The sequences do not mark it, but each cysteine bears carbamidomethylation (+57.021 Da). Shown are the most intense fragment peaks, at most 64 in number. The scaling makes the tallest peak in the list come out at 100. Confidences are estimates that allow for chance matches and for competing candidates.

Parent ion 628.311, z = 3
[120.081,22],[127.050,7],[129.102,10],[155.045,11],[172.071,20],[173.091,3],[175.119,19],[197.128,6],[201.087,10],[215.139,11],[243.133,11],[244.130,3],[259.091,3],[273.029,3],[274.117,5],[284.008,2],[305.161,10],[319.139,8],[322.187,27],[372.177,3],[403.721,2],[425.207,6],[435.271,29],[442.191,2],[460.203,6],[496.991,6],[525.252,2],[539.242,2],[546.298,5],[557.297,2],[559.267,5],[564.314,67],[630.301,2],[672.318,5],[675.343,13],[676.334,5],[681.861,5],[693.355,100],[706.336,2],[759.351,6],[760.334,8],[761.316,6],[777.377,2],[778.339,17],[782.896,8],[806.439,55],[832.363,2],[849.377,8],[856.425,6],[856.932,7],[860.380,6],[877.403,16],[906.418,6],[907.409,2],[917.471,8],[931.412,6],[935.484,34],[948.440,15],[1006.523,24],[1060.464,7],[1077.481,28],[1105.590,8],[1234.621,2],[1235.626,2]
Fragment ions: y_5 at 693.36, y_4 at 564.31, y_6 at 806.44, y_7 at 935.48, y_3 at 435.27, b_10 at 1077.48, y_2 at 322.19, y_8 at 1006.52, immonium F at 120.08, b_2 at 172.07, y_1 at 175.12, b_7 at 778.34, b_8 at 877.40, b_9 at 948.44, y_5-H2O at 675.34, b_2-NH3 at 155.05, int EL-CO at 215.14, int EL at 243.13, int AE at 201.09, y_2-NH3 at 305.16, y_7-H2O at 917.47, y_9 at 1105.59, y_13^2 at 782.90, b_3 at 319.14, y_14^2 iso1 at 856.93, b_10-NH3 at 1060.46, b_7-NH3 at 761.32, b_9-NH3 at 931.41, y_14^2 at 856.43, int SDKE at 460.20, b_8-NH3 at 860.38, y_11^2 at 681.86, y_5-NH3 at 676.33, y_4-H2O at 546.30, int AE-CO at 173.09, int EE at 259.09, int ELE at 372.18, int DK at 244.13, y_6^2 at 403.72, y_10 iso1 at 1235.63, b_10^2 at 539.24, y_10 at 1234.62
Proposed peptides:
#1 GNFSDKEVAELEEIFR, probability 0.99
Chemical formula: C83H127N21O29 | Theoretical neutral mass: 1881.9109 Da | Matched intensity: 86% | Protein: T-cell surface glycoprotein CD1b (CD1B, P29016) | Residues: 74-89

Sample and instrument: The material is from Homo sapiens. The enzyme used for digestion was trypsin. The technique used to fragment the peptides was HCD.